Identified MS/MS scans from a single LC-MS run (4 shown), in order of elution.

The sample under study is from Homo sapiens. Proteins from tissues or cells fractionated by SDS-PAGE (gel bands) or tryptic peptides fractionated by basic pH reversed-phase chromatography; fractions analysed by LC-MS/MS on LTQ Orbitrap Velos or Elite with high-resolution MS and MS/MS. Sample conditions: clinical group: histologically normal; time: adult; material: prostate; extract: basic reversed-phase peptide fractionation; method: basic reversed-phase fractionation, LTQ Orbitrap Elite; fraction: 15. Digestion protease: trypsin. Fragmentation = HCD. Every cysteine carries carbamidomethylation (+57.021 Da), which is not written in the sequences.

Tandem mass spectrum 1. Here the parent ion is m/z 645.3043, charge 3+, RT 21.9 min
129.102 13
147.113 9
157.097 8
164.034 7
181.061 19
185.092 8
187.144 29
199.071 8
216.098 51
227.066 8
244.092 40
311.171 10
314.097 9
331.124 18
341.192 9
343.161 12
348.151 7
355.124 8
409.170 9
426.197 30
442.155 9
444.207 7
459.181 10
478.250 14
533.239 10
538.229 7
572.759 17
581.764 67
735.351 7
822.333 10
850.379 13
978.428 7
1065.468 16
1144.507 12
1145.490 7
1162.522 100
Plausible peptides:
1. SQN(+0.98)QVTIPSQDQEHGHK, good, 95%
Ions assigned: 1162.522 -> y10+; 581.764 -> y10++; 216.098 -> b2+; 244.092 -> QN(+0.98) internal; 331.124 -> b3+; 572.759 -> y10-H2O++; 1065.468 -> y9+; 478.250 -> y4+; 129.102 -> y1-H2O+; 850.379 -> y7+; 343.161 -> N(+0.98)QV internal; 1144.507 -> y10-H2O+; 459.181 -> b4+; 533.239 -> y9++; 314.097 -> b3-NH3+; 147.113 -> y1+; 442.155 -> b4-NH3+; 341.192 -> y3+; 185.092 -> PS internal; 199.071 -> b2-NH3+; 157.097 -> PS-CO internal; 735.351 -> y6+; 1145.490 -> y10-NH3+; 444.207 -> N(+0.98)QVT internal; 978.428 -> y8+

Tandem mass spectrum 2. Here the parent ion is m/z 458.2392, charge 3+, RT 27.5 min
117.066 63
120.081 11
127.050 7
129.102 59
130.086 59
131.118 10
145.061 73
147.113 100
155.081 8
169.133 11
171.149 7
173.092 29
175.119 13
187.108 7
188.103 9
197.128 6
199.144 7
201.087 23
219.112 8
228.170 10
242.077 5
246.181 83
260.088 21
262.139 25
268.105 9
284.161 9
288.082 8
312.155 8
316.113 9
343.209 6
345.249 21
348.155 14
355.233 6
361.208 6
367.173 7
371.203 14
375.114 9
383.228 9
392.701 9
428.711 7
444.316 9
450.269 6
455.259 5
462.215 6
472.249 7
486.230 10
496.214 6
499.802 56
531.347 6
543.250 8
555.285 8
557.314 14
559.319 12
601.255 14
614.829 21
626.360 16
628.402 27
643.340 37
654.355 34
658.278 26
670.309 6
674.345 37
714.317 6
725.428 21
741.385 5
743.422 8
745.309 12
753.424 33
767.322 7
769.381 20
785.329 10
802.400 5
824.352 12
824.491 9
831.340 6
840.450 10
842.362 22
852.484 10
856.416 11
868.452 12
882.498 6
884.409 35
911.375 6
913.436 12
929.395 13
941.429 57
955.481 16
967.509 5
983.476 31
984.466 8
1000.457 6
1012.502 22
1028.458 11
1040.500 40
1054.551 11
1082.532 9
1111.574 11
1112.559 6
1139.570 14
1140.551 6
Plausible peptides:
1. SGDDVRN(+0.98)PSVVVK, firm, 99%
Ions assigned: 147.113 -> y1+; 246.181 -> y2+; 145.061 -> b2+; 117.066 -> a2+; 130.086 -> y1-NH3+; 129.102 -> y1-H2O+; 499.802 -> y9++; 643.340 -> y12++; 628.402 -> y6+; 842.362 -> b8+; 614.829 -> y11++; 345.249 -> y3+; 260.088 -> b3+; 371.203 -> DVR internal; 557.314 -> y10++; 929.395 -> b9+; 745.309 -> b7+; 824.352 -> b8-H2O+; 1028.458 -> b10+; 486.230 -> DDVR internal; 228.170 -> y2-H2O+; 284.161 -> PSV internal; 444.316 -> y4+; 375.114 -> b4+; 383.228 -> PSVV internal; 288.082 -> GDD internal; 743.422 -> y7+; 171.149 -> VV-CO internal; 127.050 -> b2-H2O+; 187.108 -> SV internal; 199.144 -> VV internal; 450.269 -> y8++; 882.498 -> y8-NH3+; 531.347 -> y5+; 242.077 -> b3-H2O+

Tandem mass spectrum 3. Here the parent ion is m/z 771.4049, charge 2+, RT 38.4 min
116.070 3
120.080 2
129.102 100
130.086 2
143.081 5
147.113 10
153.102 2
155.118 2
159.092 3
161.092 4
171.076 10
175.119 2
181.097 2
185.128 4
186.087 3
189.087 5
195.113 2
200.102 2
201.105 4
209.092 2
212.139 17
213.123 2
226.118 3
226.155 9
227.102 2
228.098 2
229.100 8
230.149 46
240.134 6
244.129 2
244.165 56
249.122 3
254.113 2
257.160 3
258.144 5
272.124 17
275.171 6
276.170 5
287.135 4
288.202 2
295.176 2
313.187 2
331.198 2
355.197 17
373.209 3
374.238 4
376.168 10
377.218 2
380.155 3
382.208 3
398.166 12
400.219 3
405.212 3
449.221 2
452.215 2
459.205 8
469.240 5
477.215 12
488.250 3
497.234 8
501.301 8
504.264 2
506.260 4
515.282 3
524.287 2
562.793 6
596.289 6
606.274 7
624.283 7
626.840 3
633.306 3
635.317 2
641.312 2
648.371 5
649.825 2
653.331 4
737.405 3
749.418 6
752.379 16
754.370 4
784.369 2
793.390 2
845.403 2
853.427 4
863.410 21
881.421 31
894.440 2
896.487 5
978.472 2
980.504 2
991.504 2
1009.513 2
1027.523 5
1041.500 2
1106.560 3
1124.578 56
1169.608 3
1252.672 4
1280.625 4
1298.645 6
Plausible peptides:
1. STTKPMFTFKEPK, firm, 99%
Ions assigned: 129.102 -> y1-H2O+; 244.165 -> y2+; 1124.578 -> y9+; 272.124 -> b3-H2O+; 355.197 -> y3-H2O+; 752.379 -> PMFTFK internal; 477.215 -> PMFT internal; 171.076 -> b2-H2O+; 376.168 -> PMF internal; 147.113 -> y1+; 226.155 -> y2-H2O+; 501.301 -> y4+; 624.283 -> PMFTF internal; 749.418 -> y6+; 1298.645 -> b11+; 562.793 -> y9++; 896.487 -> y7+; 1027.523 -> y8+; 648.371 -> y5+; 189.087 -> b2+; 161.092 -> a2+; 1280.625 -> b11-H2O+; 1252.672 -> y10+; 506.260 -> TFKE internal; 405.212 -> FKE internal; 626.840 -> y10++; 1169.608 -> b10+; 400.219 -> b4-H2O+; 515.282 -> b5+; 373.209 -> y3+; 1106.560 -> y9-H2O+; 1009.513 -> y8-H2O+; 377.218 -> TFK internal; 313.187 -> TTK-H2O internal; 130.086 -> y1-NH3+; 331.198 -> TTK internal; 894.440 -> b8+; 120.080 -> imm(F); 793.390 -> b7+; 1041.500 -> b9+; 641.312 -> b11-NH3++; 524.287 -> FTFK internal; 649.825 -> b11++; 504.264 -> KPMF internal

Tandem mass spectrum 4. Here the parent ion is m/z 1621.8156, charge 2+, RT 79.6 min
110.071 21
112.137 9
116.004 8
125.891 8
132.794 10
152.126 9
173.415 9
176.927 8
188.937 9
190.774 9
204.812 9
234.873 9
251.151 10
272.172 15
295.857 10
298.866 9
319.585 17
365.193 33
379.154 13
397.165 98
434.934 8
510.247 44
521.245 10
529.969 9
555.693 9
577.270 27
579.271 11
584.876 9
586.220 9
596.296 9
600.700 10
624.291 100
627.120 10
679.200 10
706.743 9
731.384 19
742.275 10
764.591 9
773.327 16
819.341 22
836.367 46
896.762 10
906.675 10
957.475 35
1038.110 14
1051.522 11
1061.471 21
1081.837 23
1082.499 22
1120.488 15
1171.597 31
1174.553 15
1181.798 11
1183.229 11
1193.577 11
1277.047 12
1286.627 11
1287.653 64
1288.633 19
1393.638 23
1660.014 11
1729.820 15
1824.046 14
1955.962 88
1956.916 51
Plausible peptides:
1. MQHLNPDPQLIPEQITTDITPECLVSPR, good, 90%
Ions assigned: 624.291 -> b5+; 397.165 -> b3+; 1955.962 -> y17+; 1287.653 -> b11+; 836.367 -> b7+; 510.247 -> b4+; 957.475 -> y8+; 365.193 -> HLN internal; 1171.597 -> y10+; 819.341 -> b7-NH3+; 110.071 -> imm(H); 1061.471 -> b9+; 731.384 -> y6+; 1174.553 -> b10+; 272.172 -> y2+; 379.154 -> b3-H2O+; 1286.627 -> y11+; 251.151 -> HL internal; 596.296 -> a5+